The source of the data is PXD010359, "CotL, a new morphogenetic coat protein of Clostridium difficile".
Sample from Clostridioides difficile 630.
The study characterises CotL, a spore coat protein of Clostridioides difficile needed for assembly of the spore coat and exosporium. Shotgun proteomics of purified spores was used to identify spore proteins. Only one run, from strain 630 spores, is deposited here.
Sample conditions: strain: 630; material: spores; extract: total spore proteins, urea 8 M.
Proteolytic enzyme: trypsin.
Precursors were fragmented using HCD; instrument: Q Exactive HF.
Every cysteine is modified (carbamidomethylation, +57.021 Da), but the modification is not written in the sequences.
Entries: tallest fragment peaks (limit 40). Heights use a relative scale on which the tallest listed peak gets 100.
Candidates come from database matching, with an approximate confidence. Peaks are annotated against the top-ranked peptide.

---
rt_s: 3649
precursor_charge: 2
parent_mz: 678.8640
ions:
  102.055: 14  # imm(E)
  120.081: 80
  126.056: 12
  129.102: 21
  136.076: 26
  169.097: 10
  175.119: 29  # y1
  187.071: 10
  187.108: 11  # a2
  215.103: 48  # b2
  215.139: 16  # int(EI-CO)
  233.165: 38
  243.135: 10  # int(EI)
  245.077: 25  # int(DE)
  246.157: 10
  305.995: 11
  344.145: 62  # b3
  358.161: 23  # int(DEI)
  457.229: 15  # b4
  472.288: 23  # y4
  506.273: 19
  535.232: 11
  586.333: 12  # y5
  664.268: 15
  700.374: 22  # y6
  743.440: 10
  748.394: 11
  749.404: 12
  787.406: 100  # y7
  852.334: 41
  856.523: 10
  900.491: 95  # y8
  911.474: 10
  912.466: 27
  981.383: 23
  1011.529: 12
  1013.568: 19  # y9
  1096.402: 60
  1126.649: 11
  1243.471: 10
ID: VDEILSNNPLSR
P(correct): 90%
Chemical formula: C57H97N17O21
Calculated mass: 1355.7045 Da
Explained intensity: 51%
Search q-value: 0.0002
Protein match: Chromosome partition protein Smc (smc, Q18BB2)
Protein positions: 146-157
Residues whose order the peaks leave open: V1-D2, P9-S11
Looks chimeric with: LFDEGMECEAR [z=2] - y2 246.16, y4 535.23, y5 664.27, y7 852.33, y8 981.38, y9 1096.40, y10 1243.47